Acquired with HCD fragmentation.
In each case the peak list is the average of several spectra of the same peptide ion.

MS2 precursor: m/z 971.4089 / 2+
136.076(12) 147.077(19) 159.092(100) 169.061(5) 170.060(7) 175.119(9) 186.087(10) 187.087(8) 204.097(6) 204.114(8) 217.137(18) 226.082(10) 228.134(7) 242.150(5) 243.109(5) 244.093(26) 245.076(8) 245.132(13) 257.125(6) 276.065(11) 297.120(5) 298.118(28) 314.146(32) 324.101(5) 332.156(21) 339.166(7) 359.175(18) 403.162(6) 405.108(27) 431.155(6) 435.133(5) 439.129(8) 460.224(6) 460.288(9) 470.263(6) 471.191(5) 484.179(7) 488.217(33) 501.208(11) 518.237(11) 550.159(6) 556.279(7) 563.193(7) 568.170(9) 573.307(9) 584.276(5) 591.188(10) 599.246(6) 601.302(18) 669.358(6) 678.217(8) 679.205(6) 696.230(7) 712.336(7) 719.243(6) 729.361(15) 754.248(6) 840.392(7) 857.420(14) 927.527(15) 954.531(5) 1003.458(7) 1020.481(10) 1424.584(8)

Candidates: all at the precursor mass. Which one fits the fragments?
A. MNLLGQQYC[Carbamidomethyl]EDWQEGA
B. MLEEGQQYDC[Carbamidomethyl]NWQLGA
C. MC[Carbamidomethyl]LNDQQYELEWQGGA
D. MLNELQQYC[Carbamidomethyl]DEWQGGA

D: MLNELQQYC[Carbamidomethyl]DEWQGGA.

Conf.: very high, 99%
Marked peaks:
imm(Y)	136.076
y2	147.077
imm(W)	159.092
y3-H2O	186.087
y3	204.097
a2	217.137
NE-H2O internal	226.082
LN internal	228.134
LQ internal	242.150
QGG internal	243.109
NE internal	244.093
DE internal	245.076
b2	245.132
QQ internal	257.125
C[Carbamidomethyl]D internal	276.065
y4-H2O	314.146
YC[Carbamidomethyl] internal	324.101
y4	332.156
b3	359.175
C[Carbamidomethyl]DE internal	405.108
DEW internal	431.155
YC[Carbamidomethyl]D internal	439.129
a4	460.224
LNEL internal	470.263
b4-NH3	471.191
b4	488.217
y5-NH3	501.208
y5	518.237
YC[Carbamidomethyl]DE internal	568.170
a5	573.307
b5-NH3	584.276
C[Carbamidomethyl]DEW internal	591.188
b5	601.302
b6-NH3	712.336
b6	729.361
b7-NH3	840.392
b7	857.420
b8-NH3	1003.458
b8	1020.481
b11	1424.584